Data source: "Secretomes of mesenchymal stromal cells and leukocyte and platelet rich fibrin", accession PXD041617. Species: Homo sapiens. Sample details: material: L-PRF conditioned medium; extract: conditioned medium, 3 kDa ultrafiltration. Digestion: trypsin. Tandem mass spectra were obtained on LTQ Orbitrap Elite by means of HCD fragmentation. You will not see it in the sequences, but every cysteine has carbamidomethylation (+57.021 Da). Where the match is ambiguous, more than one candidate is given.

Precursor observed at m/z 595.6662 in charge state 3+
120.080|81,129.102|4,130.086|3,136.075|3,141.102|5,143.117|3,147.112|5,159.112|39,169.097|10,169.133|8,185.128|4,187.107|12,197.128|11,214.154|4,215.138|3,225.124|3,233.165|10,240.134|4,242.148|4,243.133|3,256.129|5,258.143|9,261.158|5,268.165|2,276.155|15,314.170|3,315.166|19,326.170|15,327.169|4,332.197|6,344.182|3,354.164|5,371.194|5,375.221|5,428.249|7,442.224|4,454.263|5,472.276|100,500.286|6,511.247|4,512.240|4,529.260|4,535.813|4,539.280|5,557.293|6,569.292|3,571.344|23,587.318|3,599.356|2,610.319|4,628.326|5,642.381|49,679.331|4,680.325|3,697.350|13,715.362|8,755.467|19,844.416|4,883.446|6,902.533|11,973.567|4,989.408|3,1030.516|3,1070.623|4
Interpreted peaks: {"y1": 147.11, "y2": 276.16, "y3": 375.22, "y4": 472.28, "y5": 571.34, "y6": 642.38, "y7": 755.47, "y8": 902.53, "y9": 973.57, "y10": 1070.62, "y10^2": 535.81, "b2": 187.11, "b3": 315.17, "b4": 428.25, "b5": 557.29, "b6": 628.33, "b7": 715.36, "b9": 883.45, "b10": 1030.52, "y1-H2O": 129.10, "y1-NH3": 130.09, "y2-H2O": 258.14, "y4-H2O": 454.26, "b2-H2O": 169.10, "b5-H2O": 539.28, "b6-H2O": 610.32, "b7-H2O": 697.35, "a2": 159.11, "int VP-CO": 169.13, "int LA": 185.13, "int VP": 197.13, "int QL-CO": 214.15, "int LE-CO": 215.14, "int LE-H2O": 225.12, "int FL-CO": 233.17, "int QL": 242.15, "int LE": 243.13, "int ASP": 256.13, "int FL": 261.16, "int AVP": 268.17, "int LEA": 314.17, "int PVE": 326.17, "int AFL": 332.20, "int QLE": 371.19, "int PAFLA": 500.29, "int PAFLAV": 599.36, "imm(F)": 120.08}
Match: SVQLEASPAFLAVPVEK (prob. 99%)
Modified residues: none
Theoretical neutral mass: 1783.9720 Da
Backbone bonds with an ion: 15 of 16
Protein: Alpha-2-macroglobulin (A2M, P01023)
Protein positions: 825-841
Organism: Homo sapiens
Specificity: one end was not made by the enzyme